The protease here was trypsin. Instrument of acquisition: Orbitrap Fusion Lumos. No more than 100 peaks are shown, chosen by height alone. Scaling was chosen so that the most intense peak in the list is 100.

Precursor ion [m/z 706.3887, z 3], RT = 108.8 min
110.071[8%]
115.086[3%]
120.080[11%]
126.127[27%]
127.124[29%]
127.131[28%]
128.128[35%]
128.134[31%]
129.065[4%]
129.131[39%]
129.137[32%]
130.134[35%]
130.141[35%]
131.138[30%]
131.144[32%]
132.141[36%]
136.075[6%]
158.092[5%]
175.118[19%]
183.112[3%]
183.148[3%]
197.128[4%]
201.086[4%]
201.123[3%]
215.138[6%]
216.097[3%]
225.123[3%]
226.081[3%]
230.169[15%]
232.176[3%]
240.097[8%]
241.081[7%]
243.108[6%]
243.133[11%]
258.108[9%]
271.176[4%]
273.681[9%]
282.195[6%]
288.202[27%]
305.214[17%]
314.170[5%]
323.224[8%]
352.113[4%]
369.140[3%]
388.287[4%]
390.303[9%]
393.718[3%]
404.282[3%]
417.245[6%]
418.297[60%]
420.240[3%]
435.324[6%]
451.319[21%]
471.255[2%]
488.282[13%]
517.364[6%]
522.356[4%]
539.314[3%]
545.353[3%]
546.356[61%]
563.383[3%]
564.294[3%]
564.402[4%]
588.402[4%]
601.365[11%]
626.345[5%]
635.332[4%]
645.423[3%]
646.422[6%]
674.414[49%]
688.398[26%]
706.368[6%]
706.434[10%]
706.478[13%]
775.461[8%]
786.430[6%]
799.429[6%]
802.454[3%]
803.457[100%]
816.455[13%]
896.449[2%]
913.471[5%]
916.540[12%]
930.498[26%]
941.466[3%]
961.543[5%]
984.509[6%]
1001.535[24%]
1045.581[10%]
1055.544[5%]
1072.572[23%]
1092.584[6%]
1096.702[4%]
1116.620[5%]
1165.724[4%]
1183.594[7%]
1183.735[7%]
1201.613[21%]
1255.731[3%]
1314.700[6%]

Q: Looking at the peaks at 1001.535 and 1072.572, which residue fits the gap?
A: The gap amounts to 71.037; the matching residue is alanine (A) at residue mass 71.037.

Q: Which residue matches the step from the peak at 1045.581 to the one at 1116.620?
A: The peaks are 71.039 apart, matching alanine (A) with residue mass 71.037.

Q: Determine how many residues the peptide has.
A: Its length is 16 residues.

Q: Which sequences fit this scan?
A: (+304.21)-LQQELEAANQSLAELR [99%]

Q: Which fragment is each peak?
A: 803.457: b4, 546.356: b2, 418.297: b1, 674.414: b3, 129.131: reporter, 132.141: reporter, 128.128: reporter, 130.141: reporter, 130.134: reporter, 131.144: reporter, 129.137: reporter, 128.134: reporter, 131.138: reporter, 127.124: reporter, 127.131: reporter, 126.127: reporter, 288.202: y2, 930.498: y8, 688.398: y6, 1001.535: y9, 1072.572: y10, 1201.613: y11, 175.118: y1, 305.214: whole tag, 488.282: y4, 816.455: y7, 916.540: b5, 601.365: y5, 243.133: int. EL, 1045.581: b6, 390.303: a1, 258.108: int. QE, 240.097: int. QE-H2O, 775.461: a4, 1183.594: y11-H2O, 646.422: a3, 1314.700: y12, 984.509: y9-NH3, 243.108: int. NQ, 215.138: int. EL-CO, 799.429: y7-NH3, 417.245: y3, 786.430: b4-NH3, 913.471: y8-NH3, 1055.544: y10-NH3, 158.092: y1-NH3, 1116.620: b7, 314.170: int. LEA, 201.086: int. EA, 271.176: y2-NH3, 201.123: int. SL, 225.123: int. EL-H2O, 183.112: int. SL-H2O, 216.097: int. QS, 471.255: y4-NH3

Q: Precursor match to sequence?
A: The calculated m/z is 706.3889, so the error is -0.3 ppm.

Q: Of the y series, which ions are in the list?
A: y1, y2, y3, y4, y5, y6, y7, y8, y9, y10, y11 and y12.

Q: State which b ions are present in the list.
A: b1, b2, b3, b4, b5, b6 and b7.

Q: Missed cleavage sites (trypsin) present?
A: Zero.